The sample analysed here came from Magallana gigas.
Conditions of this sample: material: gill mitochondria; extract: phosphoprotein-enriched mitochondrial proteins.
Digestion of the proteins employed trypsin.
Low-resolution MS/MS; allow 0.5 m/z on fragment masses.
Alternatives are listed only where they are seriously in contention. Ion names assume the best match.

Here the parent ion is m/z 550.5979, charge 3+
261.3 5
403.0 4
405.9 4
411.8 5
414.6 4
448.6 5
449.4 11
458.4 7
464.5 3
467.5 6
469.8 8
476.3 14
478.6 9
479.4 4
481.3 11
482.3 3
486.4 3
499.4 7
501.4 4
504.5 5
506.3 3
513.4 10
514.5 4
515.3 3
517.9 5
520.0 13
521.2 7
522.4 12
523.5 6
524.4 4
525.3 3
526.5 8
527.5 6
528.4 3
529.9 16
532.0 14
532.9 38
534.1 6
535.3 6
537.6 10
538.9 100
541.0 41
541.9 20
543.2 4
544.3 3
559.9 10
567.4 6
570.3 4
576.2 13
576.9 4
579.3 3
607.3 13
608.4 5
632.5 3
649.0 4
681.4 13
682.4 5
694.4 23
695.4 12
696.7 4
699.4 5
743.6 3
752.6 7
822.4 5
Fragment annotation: 261.3 y2, 476.3 y8++, 478.6 b8++, 481.3 b4-H2O, 499.4 b4, 513.4 b9-H2O++, 522.4 b9++, 541.0 y9++, 570.3 b5, 576.2 y10++, 607.3 y5, 608.4 y5 M+1, 681.4 b6-H2O, 694.4 y6, 699.4 b6, 822.4 y7
Putative peptide: EKQIAEEQSSC[+57.0215]VNK (confidence 99%)
Formula: C66H112N20O27S | Calculated monoisotopic mass: 1648.7726 Da | Backbone bonds with an ion: 7 of 13 | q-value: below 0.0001 | Observed mass: 1648.772 Da | Order not shown by the fragments: E1-I4, S10-V12, N13-K14